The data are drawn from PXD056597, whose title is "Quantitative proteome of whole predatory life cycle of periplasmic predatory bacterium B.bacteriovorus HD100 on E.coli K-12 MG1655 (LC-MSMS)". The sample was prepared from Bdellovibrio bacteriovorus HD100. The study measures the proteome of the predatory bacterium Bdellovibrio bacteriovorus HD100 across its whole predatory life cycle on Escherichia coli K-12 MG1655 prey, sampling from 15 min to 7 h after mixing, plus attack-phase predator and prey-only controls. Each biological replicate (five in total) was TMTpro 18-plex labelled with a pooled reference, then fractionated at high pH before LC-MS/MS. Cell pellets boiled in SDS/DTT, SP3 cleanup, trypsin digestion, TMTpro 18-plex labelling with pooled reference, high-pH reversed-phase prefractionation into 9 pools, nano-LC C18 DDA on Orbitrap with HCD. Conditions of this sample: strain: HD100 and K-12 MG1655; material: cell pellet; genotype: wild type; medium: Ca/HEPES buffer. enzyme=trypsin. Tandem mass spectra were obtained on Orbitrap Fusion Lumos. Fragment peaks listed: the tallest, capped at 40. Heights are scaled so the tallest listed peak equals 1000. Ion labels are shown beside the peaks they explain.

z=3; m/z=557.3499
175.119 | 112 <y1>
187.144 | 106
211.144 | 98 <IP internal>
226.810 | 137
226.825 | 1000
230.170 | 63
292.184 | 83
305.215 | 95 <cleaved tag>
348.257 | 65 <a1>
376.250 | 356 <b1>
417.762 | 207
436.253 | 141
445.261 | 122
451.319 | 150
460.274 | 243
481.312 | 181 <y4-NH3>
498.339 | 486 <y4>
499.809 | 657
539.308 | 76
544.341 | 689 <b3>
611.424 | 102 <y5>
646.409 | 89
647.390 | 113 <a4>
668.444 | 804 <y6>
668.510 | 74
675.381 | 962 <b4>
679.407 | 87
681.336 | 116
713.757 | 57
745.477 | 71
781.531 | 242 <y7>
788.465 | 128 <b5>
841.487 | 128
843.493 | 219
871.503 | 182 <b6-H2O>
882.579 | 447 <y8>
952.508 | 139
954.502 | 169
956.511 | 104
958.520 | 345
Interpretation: [TMTpro]-APAMITIGIPLIR
Confidence: 0.99
Formula: C71[13C]7H137N17[15N]2O18S | Theoretical neutral mass: 1669.0285 Da | Error: -0.4 ppm | Intensity explained: 52% | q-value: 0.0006 | Protein's organism: Bdellovibrio bacteriovorus | Precursor neutral mass: 1669.028 Da